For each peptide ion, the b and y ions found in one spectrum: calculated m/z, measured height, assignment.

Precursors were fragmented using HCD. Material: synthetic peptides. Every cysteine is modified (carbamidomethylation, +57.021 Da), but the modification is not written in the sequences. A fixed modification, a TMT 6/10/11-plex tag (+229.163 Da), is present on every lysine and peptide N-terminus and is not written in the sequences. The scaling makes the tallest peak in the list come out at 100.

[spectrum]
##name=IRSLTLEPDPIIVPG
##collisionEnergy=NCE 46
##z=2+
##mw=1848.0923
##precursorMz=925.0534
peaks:
[173.092,100%] <y2+>
[627.866,93%] <b9++>
[521.827,84%] <b7++>
[1254.725,73%] <b9+>
[1042.646,38%] <b7+>
[570.353,21%] <b8++>
[343.254,17%] <b1+>
[913.603,14%] <b6+>
[676.393,12%] <b10++>
[499.355,10%] <b2+>
[800.519,9%] <b5+>
[586.387,5%] <b3+>

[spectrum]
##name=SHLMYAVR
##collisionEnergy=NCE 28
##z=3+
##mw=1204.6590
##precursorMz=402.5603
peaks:
[454.261,100%] <b2+>
[508.288,73%] <y4+>
[639.328,53%] <y5+>
[284.176,28%] <b3++>
[227.634,20%] <b2++>
[345.224,19%] <y3+>
[567.345,17%] <b3+>
[175.119,11%] <y1+>
[349.696,9%] <b4++>
[317.202,8%] <b1+>
[752.412,6%] <y6+>
[431.228,4%] <b5++>
[698.386,4%] <b4+>
[254.648,3%] <y4++>
[274.187,2%] <y2+>
[466.747,2%] <b6++>

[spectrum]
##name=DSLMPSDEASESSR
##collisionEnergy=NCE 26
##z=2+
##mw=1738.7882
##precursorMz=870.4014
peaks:
[676.354,100%] <b4+>
[1064.449,80%] <y10+>
[765.337,60%] <y7+>
[975.465,45%] <b7+>
[545.313,43%] <b3+>
[345.197,34%] <b1+>
[349.183,21%] <y3+>
[1195.490,19%] <y11+>
[1395.606,19%] <y13+>
[636.295,18%] <y6+>
[432.229,17%] <b2+>
[1104.508,13%] <b8+>
[175.119,12%] <y1+>
[1391.620,12%] <b11+>
[1308.574,8%] <y12+>
[1175.545,6%] <b9+>
[967.396,4%] <y9+>
[262.151,3%] <y2+>
[565.258,3%] <y5+>
[773.406,3%] <b5+>
[860.439,3%] <b6+>
[880.364,3%] <y8+>
[1262.577,3%] <b10+>
[1565.684,3%] <b13+>
[478.226,2%] <y4+>
[1478.652,2%] <b12+>
[532.728,1%] <y10++>

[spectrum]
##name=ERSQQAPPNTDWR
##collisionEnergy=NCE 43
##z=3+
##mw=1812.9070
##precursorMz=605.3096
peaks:
[361.198,100%] <y2+>
[429.735,20%] <b5++>
[175.119,19%] <y1+>
[465.254,18%] <b6++>
[513.780,11%] <b7++>
[788.369,11%] <y6+>
[885.421,10%] <y7+>
[727.365,9%] <b11++>
[365.706,6%] <b4++>
[619.328,6%] <b9++>
[858.463,6%] <b5+>
[929.500,6%] <b6+>
[258.161,4%] <b2++>
[602.346,4%] <b3+>
[730.405,4%] <b4+>
[359.213,3%] <b1+>
[443.214,3%] <y7++>
[691.316,3%] <y5+>
[728.358,3%] <y12++>
[301.677,2%] <b3++>
[394.688,2%] <y6++>
[577.273,2%] <y4+>
[956.458,2%] <y8+>
[476.225,1%] <y3+>
[515.314,1%] <b2+>
[562.307,1%] <b8++>
[1299.608,1%] <y11+>

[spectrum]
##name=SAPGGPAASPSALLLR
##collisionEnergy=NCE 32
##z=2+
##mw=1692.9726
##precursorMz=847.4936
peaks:
[388.239,100%] <b2+>
[1306.748,69%] <y14+>
[317.202,38%] <b1+>
[175.119,22%] <y1+>
[925.494,17%] <b9+>
[599.335,15%] <b5+>
[653.878,14%] <y14++>
[769.493,14%] <y7+>
[856.525,13%] <y8+>
[1095.652,13%] <y11+>
[1377.785,11%] <y15+>
[689.396,10%] <y15++>
[542.314,8%] <b4+>
[927.562,8%] <y9+>
[767.425,7%] <b7+>
[1209.695,7%] <y13+>
[1152.674,6%] <y12+>
[1293.700,4%] <b13+>
[1406.784,4%] <b14+>
[1519.868,4%] <b15+>
[288.203,3%] <y2+>
[401.287,3%] <y3+>
[485.292,3%] <b3+>
[1180.616,3%] <b12+>
[548.330,2%] <y11++>
[585.408,2%] <y5+>
[998.599,2%] <y10+>
[1109.579,1%] <b11+>

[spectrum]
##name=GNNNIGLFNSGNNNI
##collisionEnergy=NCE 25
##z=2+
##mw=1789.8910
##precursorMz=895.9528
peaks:
[742.405,100%] <b5+>
[912.510,89%] <b7+>
[1059.578,70%] <b8+>
[799.426,41%] <b6+>
[1173.621,38%] <b9+>
[629.320,29%] <b4+>
[618.284,17%] <y6+>
[1260.653,16%] <b10+>
[360.188,13%] <y3+>
[246.145,10%] <y2+>
[515.278,10%] <b3+>
[1317.675,8%] <b11+>
[1049.501,7%] <y10+>
[1431.718,7%] <b12+>
[401.235,6%] <b2+>